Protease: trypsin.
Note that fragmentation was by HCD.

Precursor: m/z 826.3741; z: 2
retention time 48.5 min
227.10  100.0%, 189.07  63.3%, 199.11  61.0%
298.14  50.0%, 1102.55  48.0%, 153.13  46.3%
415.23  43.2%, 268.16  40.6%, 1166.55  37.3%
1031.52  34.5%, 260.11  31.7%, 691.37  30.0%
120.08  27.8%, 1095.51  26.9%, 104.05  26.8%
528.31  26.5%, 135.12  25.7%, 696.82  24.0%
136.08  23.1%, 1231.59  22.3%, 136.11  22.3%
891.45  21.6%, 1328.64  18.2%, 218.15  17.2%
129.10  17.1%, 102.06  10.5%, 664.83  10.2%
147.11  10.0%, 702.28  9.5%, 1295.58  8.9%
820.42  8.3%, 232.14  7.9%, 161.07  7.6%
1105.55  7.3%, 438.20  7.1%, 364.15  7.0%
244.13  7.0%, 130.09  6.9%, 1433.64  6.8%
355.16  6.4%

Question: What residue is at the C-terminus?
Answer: Lysine [K].

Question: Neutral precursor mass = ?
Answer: That works out to 1650.734 Da: (m/z − 1.00728) × 2.

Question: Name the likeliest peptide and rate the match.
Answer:
  MGAPEAGM[Oxidation]AEYLFDK[Label:13C(6)] [firm, 99%]

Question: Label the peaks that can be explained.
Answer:
  102.06 E immonium
  104.05 M immonium
  120.08 F immonium
  135.12 y1-H2O
  136.08 Y immonium
  136.11 y1-NH3
  153.13 y1
  161.07 a2
  189.07 b2
  199.11 int PE-CO
  227.10 int PE
  260.11 b3
  268.16 y2
  298.14 int APE
  355.16 int GAPE
  364.15 int AEY
  415.23 y3
  528.31 y4
  664.83 y12-CH4SO²⁺
  691.37 y5
  696.82 y12²⁺
  820.42 y6
  891.45 y7
  1031.52 y9-CH4SO
  1095.51 y9
  1102.55 y10-CH4SO
  1166.55 y10
  1231.59 y11-CH4SO
  1295.58 y11
  1328.64 y12-CH4SO

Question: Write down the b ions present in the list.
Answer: b2 and b3.

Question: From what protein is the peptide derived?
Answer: Ferritin heavy chain (Fth1, P09528), residues 159 to 173.

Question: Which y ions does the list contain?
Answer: y1, y2, y3, y4, y5, y6, y7, y9, y10, y11 and y12.

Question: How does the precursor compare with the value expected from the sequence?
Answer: The error is -1.7 ppm relative to the theoretical m/z of 826.3755.